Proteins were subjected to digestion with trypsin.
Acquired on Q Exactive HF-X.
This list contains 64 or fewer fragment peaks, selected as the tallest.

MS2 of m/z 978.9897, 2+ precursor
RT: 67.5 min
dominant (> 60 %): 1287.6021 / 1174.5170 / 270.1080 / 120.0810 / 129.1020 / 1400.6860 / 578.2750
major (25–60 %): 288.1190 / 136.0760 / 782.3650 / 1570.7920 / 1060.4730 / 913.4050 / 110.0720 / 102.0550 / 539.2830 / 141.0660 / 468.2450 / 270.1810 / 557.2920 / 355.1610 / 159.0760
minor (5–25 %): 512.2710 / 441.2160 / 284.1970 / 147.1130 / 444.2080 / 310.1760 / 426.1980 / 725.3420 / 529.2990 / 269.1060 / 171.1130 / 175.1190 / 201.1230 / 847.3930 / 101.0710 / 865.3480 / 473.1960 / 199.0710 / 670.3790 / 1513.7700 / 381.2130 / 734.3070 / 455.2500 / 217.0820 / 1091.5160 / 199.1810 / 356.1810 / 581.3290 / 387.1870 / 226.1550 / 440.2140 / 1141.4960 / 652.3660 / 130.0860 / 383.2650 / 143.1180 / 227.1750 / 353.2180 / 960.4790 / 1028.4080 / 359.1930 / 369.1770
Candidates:
#1 ASEVGLLLNFMGFHMYK (prob. 99%)
Modifications: none
Calculated monoisotopic mass: 1955.9638 Da
Mass error: +0.6 ppm
Explained intensity: 83%
What each peak is:
102.0550  imm. E
110.0720  imm. H
120.0810  imm. F
129.1020  y1-H2O
130.0860  y1-NH3
136.0760  imm. Y
141.0660  b2-H2O
143.1180  internal-GL-CO
147.1130  y1
159.0760  b2
171.1130  internal-GL
199.0710  internal-SE-H2O
199.1810  internal-LL-CO
217.0820  internal-SE
227.1750  internal-LL
269.1060  internal-HM
270.1080  b3-H2O
270.1810  internal-VGL
284.1970  internal-GLL
288.1190  b3
310.1760  y2
359.1930  a4
369.1770  b4-H2O
383.2650  internal-VGLL
387.1870  b4
426.1980  b5-H2O
441.2160  y3
444.2080  b5
473.1960  internal-MGFH
529.2990  a6
539.2830  b6-H2O
557.2920  b6
578.2750  y4
652.3660  b7-H2O
670.3790  b7
725.3420  y5
782.3650  y6
913.4050  y7
1060.4730  y8
1174.5170  y9
1287.6021  y10
1400.6860  y11
1513.7700  y12
1570.7920  y13